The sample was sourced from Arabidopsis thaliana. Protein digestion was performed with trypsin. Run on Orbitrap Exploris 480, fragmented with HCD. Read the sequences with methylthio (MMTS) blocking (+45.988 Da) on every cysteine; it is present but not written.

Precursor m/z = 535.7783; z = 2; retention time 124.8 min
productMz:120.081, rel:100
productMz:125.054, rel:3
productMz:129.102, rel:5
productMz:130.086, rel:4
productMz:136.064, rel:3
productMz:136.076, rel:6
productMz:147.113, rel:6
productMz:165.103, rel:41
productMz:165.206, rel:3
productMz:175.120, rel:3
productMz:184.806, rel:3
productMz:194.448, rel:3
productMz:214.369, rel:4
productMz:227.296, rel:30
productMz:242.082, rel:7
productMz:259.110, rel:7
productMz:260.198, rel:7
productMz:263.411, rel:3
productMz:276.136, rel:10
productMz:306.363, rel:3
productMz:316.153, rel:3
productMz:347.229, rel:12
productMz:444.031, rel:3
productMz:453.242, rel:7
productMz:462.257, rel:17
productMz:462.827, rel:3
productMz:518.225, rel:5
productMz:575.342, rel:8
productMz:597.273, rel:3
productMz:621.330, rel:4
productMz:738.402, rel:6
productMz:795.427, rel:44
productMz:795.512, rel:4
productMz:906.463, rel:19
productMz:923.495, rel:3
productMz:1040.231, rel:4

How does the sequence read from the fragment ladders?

The uncharged mass of the precursor at m/z 535.7783 (2+) is 1069.542 Da.

The y ions, taken from the C-terminus, build up from water plus a proton (19.018):
y1 147.113: +128.095 = K
y2 260.198: +113.085 = L/I
y3 347.229: +87.031 = S
y4 462.257: +115.028 = D
y5 575.342: +113.085 = L/I
y6 738.402: +163.060 = Y
y7 795.427: +57.025 = G
Subtract the last y ion from the whole peptide (MH+): 275.12 = a gap that fits F + Q, or K + M(+15.99) (order open)

These steps get as far as (275.12 Da)GYLDSLK, leaving the gaps open. Leu and Ile weigh the same, so both are written L.

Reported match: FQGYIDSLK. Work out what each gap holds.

The gap of 275.12 is FQ, calculated 275.127.
Peptide mass: 1069.544 Da (calculated).

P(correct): 99%
Identified fragments:
120.081  imm F
129.102  y1-H2O
130.086  y1-NH3
136.076  imm Y
147.113  y1
259.110  b2-NH3
260.198  y2
276.136  b2
316.153  int(IDS)
347.229  y3
453.242  y8-H2O^2
462.257  y4
575.342  y5
738.402  y6
795.427  y7
906.463  y8-NH3